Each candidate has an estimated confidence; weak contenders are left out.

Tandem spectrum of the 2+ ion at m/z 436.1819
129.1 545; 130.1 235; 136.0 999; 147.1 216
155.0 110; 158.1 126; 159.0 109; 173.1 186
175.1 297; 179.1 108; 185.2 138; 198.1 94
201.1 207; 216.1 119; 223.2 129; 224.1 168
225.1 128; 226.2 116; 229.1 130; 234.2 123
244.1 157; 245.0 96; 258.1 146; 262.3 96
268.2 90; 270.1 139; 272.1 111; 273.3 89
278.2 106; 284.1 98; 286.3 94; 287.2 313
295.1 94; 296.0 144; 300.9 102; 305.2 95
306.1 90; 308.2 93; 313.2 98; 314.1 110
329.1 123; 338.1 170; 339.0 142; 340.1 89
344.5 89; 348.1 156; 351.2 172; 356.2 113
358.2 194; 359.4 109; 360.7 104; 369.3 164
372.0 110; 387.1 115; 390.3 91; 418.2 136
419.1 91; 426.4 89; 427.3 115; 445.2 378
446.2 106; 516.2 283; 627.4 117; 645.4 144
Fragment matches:
m/z 147.1: y1
m/z 234.2: y2
m/z 305.2: y3
m/z 129.1: b2
m/z 258.1: b3
m/z 329.1: b4
m/z 287.2: y3-H2O
m/z 445.2: y5-H3PO4
m/z 516.2: y6-H3PO4
m/z 645.4: y7-H3PO4
m/z 427.3: precursor-H2O^2
m/z 446.2: y5-H3PO4 iso1
Peptide call: AGEAS[+79.9663]AASK, probability 40% or anything else, probability 60%

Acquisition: Sample organism: Mus musculus. MS used: Orbitrap Fusion Lumos. Fragments were measured at unit resolution, so match them within 0.5 m/z.